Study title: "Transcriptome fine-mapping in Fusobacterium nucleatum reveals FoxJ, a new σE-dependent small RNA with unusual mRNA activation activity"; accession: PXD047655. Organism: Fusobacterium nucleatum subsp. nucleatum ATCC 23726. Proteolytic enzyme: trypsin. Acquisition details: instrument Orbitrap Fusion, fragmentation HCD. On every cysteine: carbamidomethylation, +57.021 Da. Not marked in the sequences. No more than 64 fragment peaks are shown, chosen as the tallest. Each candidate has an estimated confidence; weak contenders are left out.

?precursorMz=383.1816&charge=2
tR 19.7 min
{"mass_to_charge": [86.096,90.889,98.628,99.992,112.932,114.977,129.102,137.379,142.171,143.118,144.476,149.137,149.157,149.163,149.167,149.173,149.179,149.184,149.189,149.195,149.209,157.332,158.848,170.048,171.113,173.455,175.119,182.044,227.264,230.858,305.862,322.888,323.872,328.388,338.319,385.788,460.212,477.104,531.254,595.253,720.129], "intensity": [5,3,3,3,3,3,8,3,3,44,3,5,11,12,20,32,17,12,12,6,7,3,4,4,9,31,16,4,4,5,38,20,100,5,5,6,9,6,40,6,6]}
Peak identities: y1 +R = 175.12 | y5 = 595.25 | b2 +AV = 171.11 | y4-64 = 460.21 | y5-64 = 531.25 | a2 = 143.12
Top hit: AVASM(+15.99)DR
Conf.: 80%
Close rivals: other [20%]
Observed mass: 764.349 Da